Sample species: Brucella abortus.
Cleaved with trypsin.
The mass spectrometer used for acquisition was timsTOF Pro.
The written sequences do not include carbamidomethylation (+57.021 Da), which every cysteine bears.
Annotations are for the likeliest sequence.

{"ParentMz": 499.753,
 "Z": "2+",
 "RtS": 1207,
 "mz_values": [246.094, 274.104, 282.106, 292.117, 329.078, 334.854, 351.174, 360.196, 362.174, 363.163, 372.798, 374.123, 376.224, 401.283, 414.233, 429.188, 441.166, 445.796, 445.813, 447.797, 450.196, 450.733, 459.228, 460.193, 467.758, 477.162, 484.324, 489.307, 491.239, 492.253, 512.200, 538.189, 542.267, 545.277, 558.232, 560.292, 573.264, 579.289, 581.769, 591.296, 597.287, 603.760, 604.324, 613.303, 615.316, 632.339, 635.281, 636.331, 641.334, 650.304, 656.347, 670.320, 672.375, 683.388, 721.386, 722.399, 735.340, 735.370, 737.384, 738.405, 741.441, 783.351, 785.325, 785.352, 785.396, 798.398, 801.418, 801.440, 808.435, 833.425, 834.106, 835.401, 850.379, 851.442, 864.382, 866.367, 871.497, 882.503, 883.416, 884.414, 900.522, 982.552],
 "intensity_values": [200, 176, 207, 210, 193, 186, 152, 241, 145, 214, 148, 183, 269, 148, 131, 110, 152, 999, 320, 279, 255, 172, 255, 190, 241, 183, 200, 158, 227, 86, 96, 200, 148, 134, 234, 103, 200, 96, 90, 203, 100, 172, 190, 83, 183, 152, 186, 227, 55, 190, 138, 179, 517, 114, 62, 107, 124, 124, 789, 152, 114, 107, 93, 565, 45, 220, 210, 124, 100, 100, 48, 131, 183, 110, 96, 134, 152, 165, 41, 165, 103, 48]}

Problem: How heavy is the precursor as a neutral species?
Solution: The value is 997.491 Da, the product of (m/z − 1.00728) and 2.

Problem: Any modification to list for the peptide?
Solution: Yes, it bears oxidation on M4.

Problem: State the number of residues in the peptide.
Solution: Residue count: 8.

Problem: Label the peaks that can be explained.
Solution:
- y6-H2O^2, 360.196
- b3, 363.163
- y3, 376.224
- y4, 489.307
- parent-NH3^2, 491.239
- y5, 636.331
- y6, 737.384
- y7-H2O, 833.425
- y7, 851.442

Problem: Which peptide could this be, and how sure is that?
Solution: FNTM(ox)ITQK
Confidence in the match: confident, 99%